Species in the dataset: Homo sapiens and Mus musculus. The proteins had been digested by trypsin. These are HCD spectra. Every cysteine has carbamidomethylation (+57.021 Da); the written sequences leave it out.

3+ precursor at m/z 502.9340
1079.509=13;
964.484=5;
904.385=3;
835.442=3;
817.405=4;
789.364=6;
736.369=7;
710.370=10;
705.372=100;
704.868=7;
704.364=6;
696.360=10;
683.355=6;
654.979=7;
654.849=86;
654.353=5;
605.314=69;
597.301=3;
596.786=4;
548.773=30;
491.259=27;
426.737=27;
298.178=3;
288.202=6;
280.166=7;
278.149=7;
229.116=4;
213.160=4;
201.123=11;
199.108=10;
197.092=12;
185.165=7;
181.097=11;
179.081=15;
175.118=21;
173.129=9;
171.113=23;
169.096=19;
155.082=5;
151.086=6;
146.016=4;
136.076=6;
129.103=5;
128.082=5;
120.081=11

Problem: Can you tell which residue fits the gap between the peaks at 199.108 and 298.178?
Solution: Difference 99.070, in line with valine (V) (residue mass 99.068).

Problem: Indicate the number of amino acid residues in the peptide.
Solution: Peptide length = 13 residues.

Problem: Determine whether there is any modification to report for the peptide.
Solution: No, none to report.

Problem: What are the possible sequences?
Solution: PTVIDEVRTGTYR
Match probability: 99%

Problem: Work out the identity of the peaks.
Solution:
705.372  y12^2
654.849  y11^2
605.314  y10^2
548.773  y9^2
426.737  y7^2
491.259  y8^2
171.113  a2
175.118  y1
1079.509  y9-17
181.097  b2-18
201.123  TV internal
199.108  b2
173.129  TV-28 internal
185.165  VI-28 internal
280.166  b3-18
736.369  y6-17
136.076  immonium Y
964.484  y8-17
213.160  VI internal
229.116  ID internal
597.301  y5
835.442  y7-17
298.178  b3